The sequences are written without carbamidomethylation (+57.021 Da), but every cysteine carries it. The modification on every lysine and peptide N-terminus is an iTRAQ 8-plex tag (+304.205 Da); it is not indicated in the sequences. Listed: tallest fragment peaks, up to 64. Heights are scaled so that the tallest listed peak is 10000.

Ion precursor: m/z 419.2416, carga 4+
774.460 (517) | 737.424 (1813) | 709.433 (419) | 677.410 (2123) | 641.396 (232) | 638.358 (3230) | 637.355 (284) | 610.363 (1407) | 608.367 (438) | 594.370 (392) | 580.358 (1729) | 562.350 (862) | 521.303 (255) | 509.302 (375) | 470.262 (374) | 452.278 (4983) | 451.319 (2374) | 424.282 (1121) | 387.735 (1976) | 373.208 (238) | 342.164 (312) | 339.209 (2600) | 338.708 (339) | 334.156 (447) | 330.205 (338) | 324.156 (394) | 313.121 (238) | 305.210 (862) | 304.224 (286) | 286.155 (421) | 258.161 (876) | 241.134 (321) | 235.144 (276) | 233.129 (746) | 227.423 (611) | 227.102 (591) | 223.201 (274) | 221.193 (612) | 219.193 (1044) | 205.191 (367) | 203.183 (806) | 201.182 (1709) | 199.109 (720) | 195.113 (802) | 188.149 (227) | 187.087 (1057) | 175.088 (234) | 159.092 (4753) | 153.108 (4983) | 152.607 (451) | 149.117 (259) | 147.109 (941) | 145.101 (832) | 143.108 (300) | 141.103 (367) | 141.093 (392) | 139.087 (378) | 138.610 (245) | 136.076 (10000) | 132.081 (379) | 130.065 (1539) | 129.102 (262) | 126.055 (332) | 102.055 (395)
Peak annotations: 451.319 [y1], 580.358 [y2], 677.410 [y3], 339.209 [y3^2+], 774.460 [y4], 387.735 [y4^2+], 452.278 [b1], 638.358 [b2], 737.424 [b3], 562.350 [y2-18], 330.205 [y3-18^2+], 424.282 [a1], 610.363 [a2], 709.433 [a3], 195.113 [internal PP], 227.102 [internal PE], 258.161 [internal WV-28], 286.155 [internal WV], 324.156 [internal PPE], 102.055 [immonium E], 136.076 [immonium Y], 159.092 [immonium W], 305.210 [intact tag]
Putative IDs:
  FWVYPPEK: very high, 99%
Modified residues: only the fixed ones | Formula: C69[13C]14H120N16[15N]2O18 | Backbone bonds with an ion: 7 of 7 | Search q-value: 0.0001 | Neutral mass: 1672.937 Da | Order not fixed by the main ion series: none

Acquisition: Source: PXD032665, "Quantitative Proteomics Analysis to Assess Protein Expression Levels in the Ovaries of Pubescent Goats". Species: Capra hircus. Experimental condition: strain: Anhui white goat; material: ovary; itraq mix: prepubertal and pubertal ovaries. The enzyme used for digestion was trypsin. Instrument | Q Exactive HF.